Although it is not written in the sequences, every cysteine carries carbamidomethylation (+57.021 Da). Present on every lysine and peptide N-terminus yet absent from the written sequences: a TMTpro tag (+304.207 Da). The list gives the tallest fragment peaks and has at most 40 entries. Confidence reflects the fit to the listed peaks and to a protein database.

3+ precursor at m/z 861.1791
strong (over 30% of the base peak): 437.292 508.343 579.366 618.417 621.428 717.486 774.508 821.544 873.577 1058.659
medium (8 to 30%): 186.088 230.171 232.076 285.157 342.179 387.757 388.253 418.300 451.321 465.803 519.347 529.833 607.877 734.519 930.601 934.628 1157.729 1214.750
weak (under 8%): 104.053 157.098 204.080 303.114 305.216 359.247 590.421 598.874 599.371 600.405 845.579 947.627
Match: ITVVGVGQVGMACAISILGK (prob. 0.99)
PTMs: only the fixed ones | Chemical formula: C102[13C]14H203N25[15N]4O31S2 | Bonds covered: 16 of 19 | Protein match: L-lactate dehydrogenase B chain (Ldhb, P16125) | Organism: Mus musculus | Residues whose order the peaks leave open: M11-A14
Peak labels: 508.343 (y2), 774.508 (b5), 621.428 (y3), 717.486 (b4), 873.577 (b6), 618.417 (b3), 821.544 (y5), 1058.659 (b8), 930.601 (b7), 451.321 (y1), 519.347 (b2), 418.300 (b1), 232.076 (internal-AC), 1157.729 (b9), 734.519 (y4), 1214.750 (b10), 342.179 (internal-GVGQ), 934.628 (y6), 285.157 (internal-VGQ), 186.088 (internal-GQ), 600.405 (b3-H2O), 305.216 (cleaved tag), 359.247 (y4-NH3++), 845.579 (a6), 204.080 (internal-AC-CO), 590.421 (a3), 104.053 (imm(M)), 157.098 (internal-VG), 303.114 (internal-ACA)

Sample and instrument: Organism: Mus musculus. Experimental condition: material: medial prefrontal cortex. The proteins were cleaved with trypsin. Instrument | Orbitrap Fusion Lumos.